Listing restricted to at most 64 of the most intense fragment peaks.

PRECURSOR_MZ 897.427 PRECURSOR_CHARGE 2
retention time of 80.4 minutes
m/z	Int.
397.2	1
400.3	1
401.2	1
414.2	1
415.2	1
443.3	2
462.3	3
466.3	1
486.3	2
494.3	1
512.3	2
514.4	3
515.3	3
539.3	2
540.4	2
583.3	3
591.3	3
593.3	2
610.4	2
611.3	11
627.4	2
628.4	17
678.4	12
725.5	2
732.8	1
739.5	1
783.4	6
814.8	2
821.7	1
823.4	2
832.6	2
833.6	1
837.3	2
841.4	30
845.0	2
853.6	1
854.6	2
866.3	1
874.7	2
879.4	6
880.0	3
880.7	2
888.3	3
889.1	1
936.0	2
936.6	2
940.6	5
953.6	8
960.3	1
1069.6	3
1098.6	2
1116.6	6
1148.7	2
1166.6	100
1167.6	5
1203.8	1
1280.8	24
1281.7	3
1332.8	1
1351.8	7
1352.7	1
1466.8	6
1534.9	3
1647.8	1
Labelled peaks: 462.3 y4; 591.3 y5 +E; 678.4 y6 +S; 841.4 y7 +Y; 940.6 y8 +V; 1069.6 y9 +E; 1166.6 y10 +P; 1280.8 y11 +N; 1351.8 y12 +A; 1466.8 y13 +D; 783.4 y14^2 +V; 514.4 b5; 628.4 b6 +N; 725.5 b7 +P; 854.6 b8 +E; 953.6 b9 +V; 1116.6 b10 +Y; 1534.9 b14; 610.4 b6-H2O; 611.3 b6-NH3; 1167.6 y10 iso1; 1281.7 y11 iso1; 1352.7 y12 iso1
Proposed peptide: IDVDANPEVYSESDIK - 99%
Formula: C77H120N18O31; Explained intensity: 78%; Observed mass: 1792.839 Da; Order taken from the database: I1-D2, S13-D14, I15-K16

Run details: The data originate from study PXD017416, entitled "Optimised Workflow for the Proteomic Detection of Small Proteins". The sample derives from Bacillus subtilis subsp. subtilis str. 168. The sample: strain: 168 trp+; material: cells; extract: trypsin digest; method: LTQ Orbitrap Elite, CID. The protease used was trypsin. The method of fragmentation was CID. Fragment m/z values are accurate only to about 0.5.